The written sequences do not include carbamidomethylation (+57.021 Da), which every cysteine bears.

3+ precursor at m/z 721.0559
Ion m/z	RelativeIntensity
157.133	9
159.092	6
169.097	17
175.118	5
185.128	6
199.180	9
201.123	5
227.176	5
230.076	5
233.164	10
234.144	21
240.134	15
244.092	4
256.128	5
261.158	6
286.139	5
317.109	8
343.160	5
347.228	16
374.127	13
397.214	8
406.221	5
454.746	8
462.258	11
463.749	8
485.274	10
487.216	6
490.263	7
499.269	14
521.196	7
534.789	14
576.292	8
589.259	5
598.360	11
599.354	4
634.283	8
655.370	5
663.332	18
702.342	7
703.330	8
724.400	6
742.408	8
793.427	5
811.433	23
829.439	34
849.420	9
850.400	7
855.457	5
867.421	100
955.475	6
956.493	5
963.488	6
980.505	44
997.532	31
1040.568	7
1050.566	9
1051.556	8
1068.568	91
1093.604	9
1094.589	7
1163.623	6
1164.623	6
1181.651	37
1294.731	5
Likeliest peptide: KLDGALGSSPAAILFGSNDLSK
P(correct): 99%
Mods: none
Calculated mass: 2160.1426 Da
Share of listed intensity explained: 90%
Backbone bonds with an ion: 15 of 21
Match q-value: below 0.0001
Protein: Outer-membrane lipoprotein carrier protein (lolA, Q1LQK4)
Residues: 110-131
Taxon: Cupriavidus metallidurans
Neutral mass: 2160.146 Da
Peak identities:
mz,ion
157.133,internal AL-CO
169.097,internal PA
185.128,internal AL
199.180,internal IL-CO
201.123,internal LS
227.176,internal IL
230.076,internal ND
233.164,internal LF-CO
234.144,y_2
240.134,internal PAA
244.092,internal DGA
256.128,internal SPA
261.158,internal LF
286.139,internal LDG
317.109,internal SND
343.160,internal NDL
347.228,y_3
374.127,internal GSND
397.214,b_4-NH3
406.221,b_9-H2O^2
454.746,b_10-H2O^2
462.258,y_4
463.749,b_10^2
485.274,b_5
490.263,b_11-H2O^2
499.269,b_11^2
534.789,b_12^2
576.292,y_5
598.360,b_6
655.370,b_7
663.332,y_6
702.342,y_7-H2O
703.330,y_7-NH3
724.400,b_8-H2O
742.408,b_8
793.427,b_17^2
811.433,b_9-H2O
829.439,b_9
849.420,y_8-H2O
850.400,y_8-NH3
867.421,y_8
963.488,y_9-NH3
980.505,y_9
997.532,b_11
1040.568,a_12
1050.566,b_12-H2O
1068.568,b_12
1164.623,y_11
1181.651,b_13
1294.731,b_14

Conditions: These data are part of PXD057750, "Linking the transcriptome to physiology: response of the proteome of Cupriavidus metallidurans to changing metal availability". The sample was taken from Cupriavidus metallidurans CH34. Proteolytic enzyme: trypsin. The instrument was Orbitrap Exploris 480, and the fragmentation method was HCD.